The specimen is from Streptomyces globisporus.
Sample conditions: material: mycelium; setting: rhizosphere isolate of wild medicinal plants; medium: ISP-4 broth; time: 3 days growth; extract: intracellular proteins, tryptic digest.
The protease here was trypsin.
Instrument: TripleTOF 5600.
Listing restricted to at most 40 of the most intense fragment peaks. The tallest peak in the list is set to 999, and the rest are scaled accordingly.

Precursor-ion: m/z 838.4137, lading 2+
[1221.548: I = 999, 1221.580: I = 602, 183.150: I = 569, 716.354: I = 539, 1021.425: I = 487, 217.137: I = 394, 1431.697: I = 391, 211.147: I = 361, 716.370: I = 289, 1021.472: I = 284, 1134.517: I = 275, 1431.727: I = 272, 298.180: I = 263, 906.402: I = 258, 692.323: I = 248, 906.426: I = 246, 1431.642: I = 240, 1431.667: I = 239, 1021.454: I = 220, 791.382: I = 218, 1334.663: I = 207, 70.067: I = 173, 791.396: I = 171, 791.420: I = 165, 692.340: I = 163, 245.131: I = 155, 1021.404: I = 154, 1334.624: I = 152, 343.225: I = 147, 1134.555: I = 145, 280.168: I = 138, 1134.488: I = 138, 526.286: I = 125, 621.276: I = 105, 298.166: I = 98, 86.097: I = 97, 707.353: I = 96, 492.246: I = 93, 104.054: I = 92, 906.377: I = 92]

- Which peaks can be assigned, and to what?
  492.246 y4, 621.276 y5, 692.323 y6, 791.396 y7, 906.426 y8, 1021.454 y9, 1134.517 y10, 1221.548 y11, 1334.624 y12, 1431.697 y13, 716.354 y13^2, 245.131 b2, 707.353 y13-H2O^2, 217.137 a2, 526.286 internal-PLSLD, 70.067 P immonium, 86.097 L/I immonium, 104.054 M immonium

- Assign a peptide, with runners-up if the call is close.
  MLPLSLDDVAEESTR (confidence 99%)

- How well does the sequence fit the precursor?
  The error is -0.4 ppm relative to the theoretical m/z of 838.4140.

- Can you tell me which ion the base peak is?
  The peak at m/z 1221.548 comes from y11, that is, the last 11 residues (SLDDVAEESTR), charge 1+.

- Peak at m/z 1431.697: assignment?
  It is y13 at m/z 1431.697: the last 13 residues (PLSLDDVAEESTR), charge 1+.